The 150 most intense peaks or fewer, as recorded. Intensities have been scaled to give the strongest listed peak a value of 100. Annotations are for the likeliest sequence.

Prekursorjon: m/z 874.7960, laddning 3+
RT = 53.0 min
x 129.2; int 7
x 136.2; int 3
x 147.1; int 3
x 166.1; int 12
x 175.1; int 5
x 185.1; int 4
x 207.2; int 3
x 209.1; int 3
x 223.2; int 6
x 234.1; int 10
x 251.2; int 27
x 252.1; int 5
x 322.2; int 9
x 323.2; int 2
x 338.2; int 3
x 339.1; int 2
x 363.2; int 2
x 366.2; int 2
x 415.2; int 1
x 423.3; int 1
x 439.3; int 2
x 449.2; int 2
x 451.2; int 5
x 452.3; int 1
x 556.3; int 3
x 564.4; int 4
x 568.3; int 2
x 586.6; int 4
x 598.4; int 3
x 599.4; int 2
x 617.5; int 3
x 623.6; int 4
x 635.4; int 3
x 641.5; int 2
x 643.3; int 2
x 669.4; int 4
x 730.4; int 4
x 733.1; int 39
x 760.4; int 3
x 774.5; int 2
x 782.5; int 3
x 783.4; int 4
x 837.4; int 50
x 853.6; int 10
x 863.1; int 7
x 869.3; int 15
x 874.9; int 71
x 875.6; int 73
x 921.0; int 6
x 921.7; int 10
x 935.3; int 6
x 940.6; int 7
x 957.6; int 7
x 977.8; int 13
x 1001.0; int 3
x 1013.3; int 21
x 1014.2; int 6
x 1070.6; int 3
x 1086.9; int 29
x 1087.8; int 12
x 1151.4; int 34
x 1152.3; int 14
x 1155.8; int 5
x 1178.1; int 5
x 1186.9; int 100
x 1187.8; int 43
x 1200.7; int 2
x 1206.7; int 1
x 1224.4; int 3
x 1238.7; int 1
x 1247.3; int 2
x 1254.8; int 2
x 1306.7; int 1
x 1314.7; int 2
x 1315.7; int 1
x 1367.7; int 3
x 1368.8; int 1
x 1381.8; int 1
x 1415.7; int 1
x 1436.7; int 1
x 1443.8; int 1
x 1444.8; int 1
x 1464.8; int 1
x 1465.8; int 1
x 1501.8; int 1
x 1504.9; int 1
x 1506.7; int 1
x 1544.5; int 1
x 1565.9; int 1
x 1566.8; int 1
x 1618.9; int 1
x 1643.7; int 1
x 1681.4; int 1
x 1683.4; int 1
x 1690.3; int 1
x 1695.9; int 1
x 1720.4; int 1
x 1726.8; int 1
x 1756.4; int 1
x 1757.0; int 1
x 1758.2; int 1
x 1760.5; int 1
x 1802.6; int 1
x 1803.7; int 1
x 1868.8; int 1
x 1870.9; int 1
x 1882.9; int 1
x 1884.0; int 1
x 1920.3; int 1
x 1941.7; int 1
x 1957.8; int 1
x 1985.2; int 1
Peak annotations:
ion	m/z
y1	175.1
y7	957.6
y10(2+)	643.3
y15(2+)	921.0
y16(2+)	977.8
y17(2+)	1013.3
y18(2+)	1086.9
y19(2+)	1151.4
y20(2+)	1186.9
y21(3+)	837.4
b2	251.2
b3	322.2
b4	451.2
b5	598.4
b7	782.5
b10(2+)	556.3
y7-NH3	940.6
b2-NH3	234.1
a2	223.2
prec-H2O(3+)	869.3
b4 13C	452.3
Assignment: IHAEFALQNSLLAQEEQRQLQR (0.99)
Mods: none; Precursor mass error: -0.5 ppm; Bonds covered: 11 of 21; Order not shown by the fragments: Q8-S10, A13-E15, E16-Q21

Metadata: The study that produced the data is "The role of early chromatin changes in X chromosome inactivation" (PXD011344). The sample was taken from Mus musculus. Experimental condition: strain: TX1072 female embryonic stem cell line or derived clone; material: embryonic stem cell nuclear extract; extract: anti-FLAG immunoprecipitation, on-bead digest. Digestion was done with trypsin. Mass spectrometer: Orbitrap Fusion. Fragmentation method: HCD. The fragment scans are low resolution (about ±0.5 m/z).